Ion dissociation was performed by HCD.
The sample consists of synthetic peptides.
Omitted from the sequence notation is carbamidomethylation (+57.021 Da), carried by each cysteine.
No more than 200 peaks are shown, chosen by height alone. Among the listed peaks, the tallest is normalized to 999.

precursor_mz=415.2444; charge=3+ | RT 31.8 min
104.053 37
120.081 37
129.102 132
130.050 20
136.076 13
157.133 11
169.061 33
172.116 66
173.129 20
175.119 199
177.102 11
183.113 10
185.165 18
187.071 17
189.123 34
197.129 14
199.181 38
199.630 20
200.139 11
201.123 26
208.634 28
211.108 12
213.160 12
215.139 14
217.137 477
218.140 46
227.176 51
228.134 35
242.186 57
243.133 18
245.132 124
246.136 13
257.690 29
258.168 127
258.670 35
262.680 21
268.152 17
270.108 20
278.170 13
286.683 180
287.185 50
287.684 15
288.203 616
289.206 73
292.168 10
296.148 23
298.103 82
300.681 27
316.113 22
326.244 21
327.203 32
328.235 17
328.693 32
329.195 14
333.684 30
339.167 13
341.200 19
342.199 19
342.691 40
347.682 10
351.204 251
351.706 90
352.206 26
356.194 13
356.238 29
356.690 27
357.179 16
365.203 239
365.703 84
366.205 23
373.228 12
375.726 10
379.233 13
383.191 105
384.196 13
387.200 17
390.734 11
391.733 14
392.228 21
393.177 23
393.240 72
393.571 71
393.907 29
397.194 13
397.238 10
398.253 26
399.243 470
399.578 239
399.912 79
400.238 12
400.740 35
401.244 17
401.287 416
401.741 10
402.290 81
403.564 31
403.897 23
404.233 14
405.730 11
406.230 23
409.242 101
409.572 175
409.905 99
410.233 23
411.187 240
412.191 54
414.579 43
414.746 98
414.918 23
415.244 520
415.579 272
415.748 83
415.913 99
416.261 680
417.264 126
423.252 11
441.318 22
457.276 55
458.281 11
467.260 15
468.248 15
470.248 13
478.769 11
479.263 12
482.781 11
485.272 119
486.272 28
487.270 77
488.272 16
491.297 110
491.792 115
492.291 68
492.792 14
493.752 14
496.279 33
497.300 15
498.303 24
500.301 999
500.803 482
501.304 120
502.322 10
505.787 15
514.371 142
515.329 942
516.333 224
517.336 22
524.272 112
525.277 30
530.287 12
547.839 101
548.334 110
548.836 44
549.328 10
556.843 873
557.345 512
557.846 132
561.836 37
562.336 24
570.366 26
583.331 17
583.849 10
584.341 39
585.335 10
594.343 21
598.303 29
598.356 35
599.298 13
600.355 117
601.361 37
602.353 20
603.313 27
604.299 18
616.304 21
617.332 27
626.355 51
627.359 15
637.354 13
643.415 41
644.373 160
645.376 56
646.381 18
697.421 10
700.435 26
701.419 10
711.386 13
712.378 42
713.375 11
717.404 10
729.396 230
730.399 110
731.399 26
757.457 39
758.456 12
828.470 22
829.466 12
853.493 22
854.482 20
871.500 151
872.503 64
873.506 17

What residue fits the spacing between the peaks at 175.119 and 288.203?
That is a gap of 113.084, so it matches leucine or isoleucine (L/I) (residue mass 113.084).

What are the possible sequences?
MIKNLEVQLR
Certainty: 99%
Lower-ranked matches: none

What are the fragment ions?
- 175.119: y1 +R
- 288.203: y2 +L
- 208.634: y3^2 +Q
- 515.329: y4 +V
- 258.168: y4^2
- 644.373: y5 +E
- 757.457: y6 +L
- 379.233: y6^2
- 871.500: y7 +N
- 500.301: y8^2 +K
- 556.843: y9^2 +I
- 245.132: b2 +MI
- 373.228: b3 +K
- 487.270: b4 +N
- 600.355: b5 +L
- 300.681: b5^2
- 729.396: b6 +E
- 365.203: b6^2
- 828.470: b7 +V
- 478.769: b8^2 +Q
- 398.253: y3-H2O
- 498.303: y4-NH3
- 853.493: y7-H2O
- 491.297: y8-H2O^2
- 491.792: y8-NH3^2
- 547.839: y9-H2O^2
- 548.334: y9-NH3^2
- 470.248: b4-NH3
- 583.331: b5-NH3
- 292.168: b5-NH3^2
- 711.386: b6-H2O
- 356.690: b6-NH3^2
- 405.730: b7-H2O^2
- 217.137: a2
- 409.242: precursor-H2O^3
- 409.572: precursor-NH3^3
- 415.244: precursor^3
- 200.139: NL-CO internal
- 215.139: LE-CO internal
- 228.134: NL internal
- 242.186: IK internal
- 243.133: LE internal
- 339.167: NLE-H2O internal
- 357.179: NLE internal
- 485.272: KNLE internal
- 104.053: M immonium
- 218.140: a2 13C
- 246.136: b2 13C
- 258.670: y4^2 13C
- 289.206: y2 13C
- 365.703: b6^2 13C
- 366.205: b6^2 13C2
- 409.905: precursor-NH3^3 13C
- 415.579: precursor^3 13C
- 415.913: precursor^3 13C2
- 486.272: KNLE internal 13C
- 488.272: b4 13C
- 492.291: y8-NH3^2 13C
- 492.792: y8-NH3^2 13C2
- 500.803: y8^2 13C
- 501.304: y8^2 13C2
- 516.333: y4 13C
- 517.336: y4 13C2
- 548.836: y9-NH3^2 13C
- 557.345: y9^2 13C
- 557.846: y9^2 13C2
- 601.361: b5 13C
- 645.376: y5 13C
- 646.381: y5 13C2
- 730.399: b6 13C
- 731.399: b6 13C2
- 758.456: y6 13C
- 829.466: b7 13C
- 872.503: y7 13C
- 873.506: y7 13C2

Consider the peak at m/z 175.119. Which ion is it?
The signal at m/z 175.119 is annotated y1: the last residue (R), charge 1+.

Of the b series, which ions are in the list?
b2, b3, b4, b5, b6, b7 and b8.